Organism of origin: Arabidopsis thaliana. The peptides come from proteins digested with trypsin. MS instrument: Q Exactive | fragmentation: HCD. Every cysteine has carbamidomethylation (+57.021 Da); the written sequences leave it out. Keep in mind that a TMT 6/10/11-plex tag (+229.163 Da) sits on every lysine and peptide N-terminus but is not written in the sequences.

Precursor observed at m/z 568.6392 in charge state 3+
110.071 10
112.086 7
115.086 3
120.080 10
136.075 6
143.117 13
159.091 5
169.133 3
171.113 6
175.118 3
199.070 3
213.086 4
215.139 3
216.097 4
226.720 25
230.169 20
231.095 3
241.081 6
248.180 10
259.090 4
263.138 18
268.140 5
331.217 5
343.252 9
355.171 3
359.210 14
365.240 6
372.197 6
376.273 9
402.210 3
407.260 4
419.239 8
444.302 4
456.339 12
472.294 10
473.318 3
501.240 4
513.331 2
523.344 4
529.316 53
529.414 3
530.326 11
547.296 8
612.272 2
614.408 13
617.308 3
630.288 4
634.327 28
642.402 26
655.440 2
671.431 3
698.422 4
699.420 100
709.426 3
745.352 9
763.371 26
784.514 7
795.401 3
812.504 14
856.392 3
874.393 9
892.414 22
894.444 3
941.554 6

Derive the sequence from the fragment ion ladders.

The precursor sits at m/z 568.6392 with charge 3+, so the neutral mass is 1702.896 Da.

y series, C-terminal end first, starting from the mass of water plus a proton (19.018):
y2 263.138: +244.120 = maybe F + P, or L/I + M; order not shown
y3 419.239: +156.101 = R
y4 547.296: +128.057 = Q
y5 634.327: +87.031 = S
y6 763.371: +129.044 = E
y7 892.414: +129.043 = E
Final y -> MH+: 811.49 = an unread stretch

Take a proton (1.007) as the start and read the b series from the N-terminus:
b1 359.210: +358.203 = E with the terminal +229.16
b2 472.294: +113.084 = L/I
b3 529.316: +57.022 = G
b4 642.402: +113.086 = L/I
b5 699.420: +57.018 = G
b6 812.504: +113.084 = L/I
b7 941.554: +129.050 = E

So far the sequence reads ELGLGLEESQR[244.120], with masses in place of the unread parts. L is written for L/I.

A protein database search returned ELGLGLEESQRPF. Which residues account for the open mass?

The gap of 244.120 is PF, calculated 244.121.
Calculated mass 1702.909 Da; observed 1702.896 Da.

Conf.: near certain
Peaks accounted for: 112.086 Imm-R-NH3, 120.080 Imm-F, 143.117 internal LG-CO, 171.113 internal LG, 216.097 internal SQ, 230.169 tag ion, 231.095 internal EE-CO, 241.081 internal EE-H2O, 259.090 internal EE, 263.138 y(2)+, 331.217 a(1)+, 359.210 b(1)+, 372.197 internal SQR, 402.210 y(3)-NH3+, 419.239 y(3)+, 444.302 a(2)+, 472.294 b(2)+, 501.240 internal ESQR, 529.316 b(3)+, 530.326 b(3)+ 13C, 547.296 y(4)+, 614.408 a(4)+, 617.308 y(5)-NH3+, 634.327 y(5)+, 642.402 b(4)+, 671.431 a(5)+, 699.420 b(5)+, 745.352 y(6)-H2O+, 763.371 y(6)+, 784.514 a(6)+, 812.504 b(6)+, 874.393 y(7)-H2O+, 892.414 y(7)+, 941.554 b(7)+